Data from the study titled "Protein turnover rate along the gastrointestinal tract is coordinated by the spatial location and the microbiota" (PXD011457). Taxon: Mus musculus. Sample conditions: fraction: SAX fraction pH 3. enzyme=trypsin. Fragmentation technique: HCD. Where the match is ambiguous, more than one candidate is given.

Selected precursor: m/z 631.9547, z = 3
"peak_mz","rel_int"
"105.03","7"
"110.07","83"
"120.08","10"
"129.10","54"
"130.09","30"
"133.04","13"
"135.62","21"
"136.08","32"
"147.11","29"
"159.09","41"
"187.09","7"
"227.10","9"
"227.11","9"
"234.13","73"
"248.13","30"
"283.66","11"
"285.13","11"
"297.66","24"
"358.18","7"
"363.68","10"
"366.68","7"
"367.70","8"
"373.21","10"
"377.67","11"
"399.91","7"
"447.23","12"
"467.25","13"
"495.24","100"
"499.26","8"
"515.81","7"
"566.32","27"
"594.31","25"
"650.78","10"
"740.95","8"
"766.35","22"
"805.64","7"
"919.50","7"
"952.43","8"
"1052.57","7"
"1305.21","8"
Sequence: SRNHVC(cam)STWGDFHYK (0.99)
Calculated mass: 1892.8376 Da
Precursor error: +2.4 ppm
Share of listed intensity explained: 73%
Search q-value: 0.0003
Neutral mass: 1892.842 Da
Stretches of unproven order: S1-N3, S7-T8, G10-D11, H13-Y14
Annotated peaks: H immonium at 110.07, F immonium at 120.08, y1-H2O at 129.10, y1-NH3 at 130.09, C(cam) immonium at 133.04, Y immonium at 136.08, y1 at 147.11, W immonium at 159.09, b2-NH3 at 227.11, b4^2 at 248.13, int. FH at 285.13, b5^2 at 297.66, b3 at 358.18, b6^2 at 377.67, y3 at 447.23, a4 at 467.25, b4 at 495.24, a5 at 566.32, b5 at 594.31, b11^2 at 650.78, y6 at 766.35, y7 at 952.43